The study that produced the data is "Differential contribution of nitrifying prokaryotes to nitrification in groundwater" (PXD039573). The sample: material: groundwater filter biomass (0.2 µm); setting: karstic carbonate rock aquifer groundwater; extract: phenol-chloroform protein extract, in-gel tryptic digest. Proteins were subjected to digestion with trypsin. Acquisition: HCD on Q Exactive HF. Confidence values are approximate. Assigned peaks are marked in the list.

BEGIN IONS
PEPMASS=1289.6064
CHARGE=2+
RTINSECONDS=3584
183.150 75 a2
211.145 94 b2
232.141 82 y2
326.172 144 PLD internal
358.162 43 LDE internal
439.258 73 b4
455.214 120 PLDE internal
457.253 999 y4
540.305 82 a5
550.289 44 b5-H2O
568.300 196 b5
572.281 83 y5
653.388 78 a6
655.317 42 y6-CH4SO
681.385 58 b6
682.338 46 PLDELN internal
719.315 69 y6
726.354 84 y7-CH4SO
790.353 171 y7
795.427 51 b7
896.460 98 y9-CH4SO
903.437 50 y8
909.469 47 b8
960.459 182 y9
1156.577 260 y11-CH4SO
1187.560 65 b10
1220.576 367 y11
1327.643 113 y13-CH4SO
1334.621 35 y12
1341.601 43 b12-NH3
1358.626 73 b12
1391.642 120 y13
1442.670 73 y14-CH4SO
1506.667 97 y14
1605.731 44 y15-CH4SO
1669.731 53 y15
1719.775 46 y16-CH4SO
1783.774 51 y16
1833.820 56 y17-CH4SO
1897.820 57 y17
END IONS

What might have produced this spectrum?
LPLDELNNYDGNPYGLAM(ox)DPQGR
Confidence: firm, 99%

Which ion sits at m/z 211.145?
For m/z 211.145, the assignment is b2: the first 2 residues (LP), charge 1+.

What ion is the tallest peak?
The peak at m/z 457.253 is y4: the last 4 residues (PQGR), charge 1+.